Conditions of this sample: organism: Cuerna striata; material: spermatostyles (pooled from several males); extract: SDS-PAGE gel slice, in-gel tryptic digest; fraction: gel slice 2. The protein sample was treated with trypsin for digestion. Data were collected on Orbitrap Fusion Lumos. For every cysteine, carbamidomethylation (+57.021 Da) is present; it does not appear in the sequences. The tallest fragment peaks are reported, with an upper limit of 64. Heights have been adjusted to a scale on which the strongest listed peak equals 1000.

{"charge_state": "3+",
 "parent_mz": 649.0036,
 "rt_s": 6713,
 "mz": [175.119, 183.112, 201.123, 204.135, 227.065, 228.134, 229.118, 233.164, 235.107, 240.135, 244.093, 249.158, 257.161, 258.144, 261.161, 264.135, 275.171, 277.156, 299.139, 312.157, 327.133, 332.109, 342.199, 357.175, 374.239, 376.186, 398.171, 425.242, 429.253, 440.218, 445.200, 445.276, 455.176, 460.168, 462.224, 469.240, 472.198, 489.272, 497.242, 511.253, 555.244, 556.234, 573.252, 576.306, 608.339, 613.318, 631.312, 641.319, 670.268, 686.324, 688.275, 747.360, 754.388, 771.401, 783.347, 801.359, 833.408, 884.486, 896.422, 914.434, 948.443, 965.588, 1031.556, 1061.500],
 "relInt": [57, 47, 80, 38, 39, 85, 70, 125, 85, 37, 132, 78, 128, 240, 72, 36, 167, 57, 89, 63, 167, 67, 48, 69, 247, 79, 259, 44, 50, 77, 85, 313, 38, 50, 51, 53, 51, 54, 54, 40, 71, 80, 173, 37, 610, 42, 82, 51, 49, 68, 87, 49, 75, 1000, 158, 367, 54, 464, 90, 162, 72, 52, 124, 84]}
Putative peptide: LSEDQIDLFLYYAVQK
Certainty: 99%
Also possible: nothing close
Modifications: none
Formula: C91H137N19O28
Intensity explained: 81%
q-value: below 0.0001
Protein match: MICOS complex subunit MIC60 (g.36590, A0A1B6F2J6)
Location: 349-364
Residues the ladder does not order: L1-S2, E3-Q5, I6-D7, Q15-K16
Annotation: 275.171 [y2]; 374.239 [y3]; 445.276 [y4]; 608.339 [y5]; 771.401 [y6]; 884.486 [y7]; 1031.556 [y8]; 201.123 [b2]; 573.252 [b5]; 801.359 [b7]; 914.434 [b8]; 1061.500 [b9]; 257.161 [y2-H2O]; 258.144 [y2-NH3]; 183.112 [b2-H2O]; 312.157 [b3-H2O]; 555.244 [b5-H2O]; 783.347 [b7-H2O]; 228.134 [int VQ]; 229.118 [int ID]; 233.164 [int LF-CO]; 235.107 [int YA]; 244.093 [int DQ]; 249.158 [int LY-CO]; 261.161 [int LF]; 277.156 [int LY]; 299.139 [int YY-CO]; 327.133 [int YY]; 332.109 [int SED]; 342.199 [int IDL]; 357.175 [int DQI]; 376.186 [int DLF]; 398.171 [int YYA]; 440.218 [int LYY]; 460.168 [int SEDQ]; 489.272 [int IDLF]; 497.242 [int YYAV]; 511.253 [int LYYA]